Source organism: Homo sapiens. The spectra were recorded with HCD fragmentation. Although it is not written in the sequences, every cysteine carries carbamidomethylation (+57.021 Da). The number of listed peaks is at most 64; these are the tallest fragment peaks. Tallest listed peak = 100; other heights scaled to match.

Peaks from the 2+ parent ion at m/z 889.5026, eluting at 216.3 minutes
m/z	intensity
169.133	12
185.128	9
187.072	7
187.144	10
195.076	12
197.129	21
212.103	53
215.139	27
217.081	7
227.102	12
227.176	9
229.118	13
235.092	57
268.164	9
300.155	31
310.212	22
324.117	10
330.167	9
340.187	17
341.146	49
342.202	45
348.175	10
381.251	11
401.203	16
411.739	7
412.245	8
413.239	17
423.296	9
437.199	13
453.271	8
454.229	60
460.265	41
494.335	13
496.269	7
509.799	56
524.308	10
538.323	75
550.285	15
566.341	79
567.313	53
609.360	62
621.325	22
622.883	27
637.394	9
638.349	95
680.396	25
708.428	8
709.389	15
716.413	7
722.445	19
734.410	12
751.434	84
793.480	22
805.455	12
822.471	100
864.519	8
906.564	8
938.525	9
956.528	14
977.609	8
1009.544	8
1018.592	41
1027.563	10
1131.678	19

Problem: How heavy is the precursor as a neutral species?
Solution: Multiplying (m/z − 1.00728) by 2 gives a neutral mass of 1776.991 Da.

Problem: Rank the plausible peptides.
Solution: NPEILAIAPVLLDALTD, near certain, 99%

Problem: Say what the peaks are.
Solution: [(822.471, "b8"), (638.349, "b6"), (751.434, "b7"), (538.323, "internal-PVLLD"), (609.360, "internal-PVLLDA"), (454.229, "b4"), (235.092, "y2"), (212.103, "b2"), (567.313, "b5"), (341.146, "b3"), (342.202, "internal-LLD"), (1018.592, "b10"), (300.155, "internal-LDA"), (215.139, "internal-LT"), (621.325, "b6-NH3"), (310.212, "internal-PVL"), (197.129, "internal-PV"), (1131.678, "b11"), (340.187, "internal-PEI"), (413.239, "internal-LLDA"), (401.203, "y4-H2O"), (550.285, "b5-NH3"), (956.528, "y9"), (229.118, "internal-LD"), (437.199, "b4-NH3"), (734.410, "b7-NH3"), (169.133, "internal-PV-CO"), (227.102, "internal-PE"), (195.076, "b2-NH3"), (381.251, "internal-IAPV"), (348.175, "y3"), (524.308, "internal-PEILA"), (324.117, "b3-NH3"), (187.144, "internal-LT-CO"), (1027.563, "y10"), (227.176, "internal-IL"), (637.394, "internal-PEILAI"), (330.167, "y3-H2O"), (423.296, "internal-PVLL"), (268.164, "internal-APV"), (938.525, "y9-H2O"), (185.128, "internal-LA"), (453.271, "internal-PEIL"), (217.081, "y2-H2O"), (187.072, "internal-DA")]

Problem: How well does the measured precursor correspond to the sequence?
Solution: Taking 889.5009 as the calculated m/z, the error equals +1.9 ppm.

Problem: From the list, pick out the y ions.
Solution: y2, y3, y9 and y10.

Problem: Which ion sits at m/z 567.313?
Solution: Ion b5 is the peak at m/z 567.313: the first 5 residues (NPEIL), charge 1+.